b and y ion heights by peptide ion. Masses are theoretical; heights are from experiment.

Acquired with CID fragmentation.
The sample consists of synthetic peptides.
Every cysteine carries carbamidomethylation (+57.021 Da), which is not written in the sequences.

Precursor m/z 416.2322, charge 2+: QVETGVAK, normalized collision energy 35
147.113   25 [y1];
218.150   100 [y2];
228.134   26 [b2];
302.669   23 [y6²⁺];
317.218   27 [y3];
352.203   11 [y7²⁺];
357.177   28 [b3];
374.240   72 [y4];
475.287   90 [y5];
515.246   32 [b5];
604.330   90 [y6];
614.314   11 [b6];
685.352   13 [b7];
703.398   10 [y7]

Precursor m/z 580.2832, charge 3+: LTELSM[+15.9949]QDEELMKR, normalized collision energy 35
175.119   1 [y1];
215.139   7 [b2];
274.173   1 [y4²⁺];
303.214   1 [y2];
344.182   4 [b3];
403.215   1 [y6²⁺];
434.254   2 [y3];
457.266   5 [b4];
544.298   6 [b5];
547.338   1 [y4];
598.276   8 [y9²⁺];
641.792   23 [y10²⁺];
676.381   2 [y5];
691.333   2 [b6];
698.334   24 [y11²⁺];
762.855   100 [y12²⁺];
813.379   26 [y13²⁺];
819.392   8 [b7];
920.451   1 [y7];
934.419   1 [b8];
1063.461   1 [b9]

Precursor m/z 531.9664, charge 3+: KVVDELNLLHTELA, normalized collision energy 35
203.139   2 [y2];
228.171   1 [b2];
286.158   1 [b5²⁺];
327.239   1 [b3];
332.182   1 [y3];
342.700   1 [b6²⁺];
398.732   1 [y7²⁺];
399.721   1 [b7²⁺];
433.229   1 [y4];
442.266   1 [b4];
455.753   1 [y8²⁺];
456.263   2 [b8²⁺];
512.805   1 [b9²⁺];
570.288   1 [y5];
571.309   1 [b5];
581.335   2 [b10²⁺];
631.859   1 [b11²⁺];
634.330   1 [y11²⁺];
683.372   2 [y6];
684.393   2 [b6];
696.380   21 [b12²⁺];
733.398   1 [y13²⁺];
752.922   100 [b13²⁺];
796.456   1 [y7];
798.436   1 [b7];
910.499   1 [y8];
911.520   1 [b8];
1024.604   1 [b9];
1267.653   1 [y11]

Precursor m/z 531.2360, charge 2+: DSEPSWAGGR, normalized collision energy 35
175.119   2 [y1];
203.066   3 [b2];
232.140   1 [y2];
289.162   8 [y3];
317.159   1 [y6²⁺];
332.109   16 [b3];
360.199   16 [y4];
365.685   31 [y7²⁺];
429.162   2 [b4];
430.206   13 [y8²⁺];
473.723   2 [y9²⁺];
516.194   3 [b5];
546.278   4 [y5];
633.310   3 [y6];
702.273   8 [b6];
730.363   100 [y7];
773.310   4 [b7];
830.332   1 [b8];
859.406   3 [y8];
887.353   1 [b9];
946.438   1 [y9]

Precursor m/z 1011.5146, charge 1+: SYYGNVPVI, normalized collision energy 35
328.223   5 [y3];
414.166   1 [b3];
427.292   3 [y4];
471.187   1 [b4];
541.334   1 [y5];
585.230   2 [b5];
598.356   2 [y6];
684.299   100 [b6];
761.419   12 [y7];
781.352   2 [b7];
880.420   21 [b8];
924.483   1 [y8]

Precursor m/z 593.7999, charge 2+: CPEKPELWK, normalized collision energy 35
258.091   21 [b2];
258.118   21 [b4²⁺];
288.163   14 [y4²⁺];
333.192   50 [y2];
371.165   6 [b6²⁺];
387.133   47 [b3];
446.276   47 [y3];
465.258   26 [y7²⁺];
513.785   59 [y8²⁺];
515.228   39 [b4];
520.747   83 [b8²⁺];
612.281   14 [b5];
672.372   100 [y5];
741.324   35 [b6];
800.466   49 [y6];
854.408   42 [b7];
929.509   30 [y7];
1026.562   7 [y8];
1040.487   60 [b8]

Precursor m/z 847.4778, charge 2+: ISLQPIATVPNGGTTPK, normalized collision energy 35
244.166   1 [y2];
314.207   1 [b3];
345.213   1 [y3];
386.203   1 [y8²⁺];
442.266   15 [b4];
446.261   1 [y4];
486.261   1 [y10²⁺];
503.282   1 [y5];
521.780   1 [y11²⁺];
539.319   2 [b5];
560.304   1 [y6];
578.322   1 [y12²⁺];
626.848   16 [y13²⁺];
652.403   6 [b6];
674.347   2 [y7];
690.878   8 [y14²⁺];
723.440   10 [b7];
747.420   2 [y15²⁺];
771.400   64 [y8];
790.936   2 [y16²⁺];
824.488   5 [b8];
870.468   16 [y9];
923.556   15 [b9];
971.516   28 [y10];
1020.609   1 [b10];
1042.553   22 [y11];
1134.652   1 [b11];
1155.637   4 [y12];
1191.673   1 [b12];
1248.695   1 [b13];
1252.690   100 [y13];
1349.742   1 [b14];
1380.748   1 [y14];
1450.790   1 [b15];
1493.832   1 [y15];
1547.843   1 [b16];
1580.864   1 [y16]

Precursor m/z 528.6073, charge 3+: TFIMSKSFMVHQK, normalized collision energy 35
249.123   14 [b2];
256.153   1 [y4²⁺];
275.171   1 [y2];
362.207   3 [b3];
395.207   1 [y6²⁺];
398.207   1 [b7²⁺];
412.230   3 [y3];
438.723   1 [y7²⁺];
471.741   2 [b8²⁺];
493.248   2 [b4];
511.299   17 [y4];
537.262   1 [b9²⁺];
546.287   5 [y9²⁺];
580.280   1 [b5];
586.796   1 [b10²⁺];
611.807   24 [y10²⁺];
642.339   2 [y5];
655.325   6 [b11²⁺];
668.349   100 [y11²⁺];
708.375   1 [b6];
719.354   1 [b12²⁺];
741.883   2 [y12²⁺];
789.408   1 [y6];
795.407   1 [b7];
876.440   1 [y7];
942.475   1 [b8];
1004.535   1 [y8];
1073.516   1 [b9];
1091.567   1 [y9];
1172.584   1 [b10];
1222.607   1 [y10]

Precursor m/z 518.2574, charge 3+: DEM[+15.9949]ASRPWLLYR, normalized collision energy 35
169.595   1 [y2²⁺];
175.119   1 [y1];
226.137   1 [y3²⁺];
245.077   9 [b2];
282.679   1 [y4²⁺];
338.182   3 [y2];
353.645   9 [b6²⁺];
392.112   9 [b3];
402.171   1 [b7²⁺];
424.245   16 [y6²⁺];
451.266   8 [y3];
463.149   5 [b4];
495.211   4 [b8²⁺];
502.295   12 [y7²⁺];
545.811   19 [y8²⁺];
550.181   1 [b5];
551.753   6 [b9²⁺];
564.350   4 [y4];
581.330   77 [y9²⁺];
608.295   2 [b10²⁺];
654.848   100 [y10²⁺];
689.827   1 [b11²⁺];
706.282   5 [b6];
719.369   1 [y11²⁺];
750.430   1 [y5];
803.335   1 [b7];
847.482   8 [y6];
989.415   1 [b8];
1090.616   1 [y8];
1102.499   1 [b9]

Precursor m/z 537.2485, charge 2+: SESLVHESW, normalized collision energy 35
205.097   27 [y1];
217.082   38 [b2];
292.129   10 [y2];
304.114   9 [b3];
327.166   1 [b6²⁺];
329.153   1 [y5²⁺];
385.695   1 [y6²⁺];
391.688   1 [b7²⁺];
417.198   7 [b4];
421.172   4 [y3];
429.211   7 [y7²⁺];
435.204   4 [b8²⁺];
493.733   2 [y8²⁺];
516.266   12 [b5];
558.231   34 [y4];
653.325   12 [b6];
657.299   29 [y5];
770.383   15 [y6];
782.368   10 [b7];
857.415   100 [y7];
869.400   71 [b8];
986.458   1 [y8]

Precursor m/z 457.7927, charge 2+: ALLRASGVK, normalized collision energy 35
147.113   13 [y1];
185.128   4 [b2];
231.140   1 [y5²⁺];
246.181   60 [y2];
263.179   1 [b5²⁺];
298.213   2 [b3];
303.203   4 [y3];
309.190   1 [y6²⁺];
335.206   1 [b7²⁺];
365.732   8 [y7²⁺];
384.740   1 [b8²⁺];
390.235   4 [y4];
422.274   7 [y8²⁺];
454.314   1 [b4];
461.272   1 [y5];
525.351   4 [b5];
612.383   7 [b6];
617.373   5 [y6];
669.404   20 [b7];
730.457   16 [y7];
768.473   100 [b8];
843.541   1 [y8]